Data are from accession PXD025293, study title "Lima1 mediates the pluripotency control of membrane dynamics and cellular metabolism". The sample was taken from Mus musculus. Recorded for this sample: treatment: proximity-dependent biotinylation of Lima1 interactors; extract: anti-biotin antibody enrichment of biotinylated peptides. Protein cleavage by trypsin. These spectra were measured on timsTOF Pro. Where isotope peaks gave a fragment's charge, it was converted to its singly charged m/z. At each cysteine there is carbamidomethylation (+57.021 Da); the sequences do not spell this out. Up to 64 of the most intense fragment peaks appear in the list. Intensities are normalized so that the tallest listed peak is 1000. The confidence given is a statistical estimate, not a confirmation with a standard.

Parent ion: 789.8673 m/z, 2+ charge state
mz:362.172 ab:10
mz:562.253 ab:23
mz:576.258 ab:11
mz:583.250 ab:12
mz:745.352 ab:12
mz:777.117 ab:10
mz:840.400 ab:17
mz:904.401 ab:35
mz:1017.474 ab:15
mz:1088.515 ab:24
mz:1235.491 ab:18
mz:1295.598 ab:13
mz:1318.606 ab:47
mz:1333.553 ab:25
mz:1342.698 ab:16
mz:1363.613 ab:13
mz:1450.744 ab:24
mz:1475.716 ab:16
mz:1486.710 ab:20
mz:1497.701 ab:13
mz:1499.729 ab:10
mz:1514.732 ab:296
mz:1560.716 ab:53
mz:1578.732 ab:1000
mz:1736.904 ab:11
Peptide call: M[+15.9949]LTEAIM[+15.9949]HDCVVK
Probability: 90%
Also possible: nothing close
Molecular formula: C65H111N17O22S3 | Intensity explained: 69% | Bond coverage: 6 of 12 | Precursor neutral mass: 1577.720 Da
Ions assigned:
b3 362.17
b5 562.25
y7-CH4SO 840.40
y7 904.40
y8 1017.47
y9 1088.52
y11 1318.61
b11 1333.55
precursor 1578.73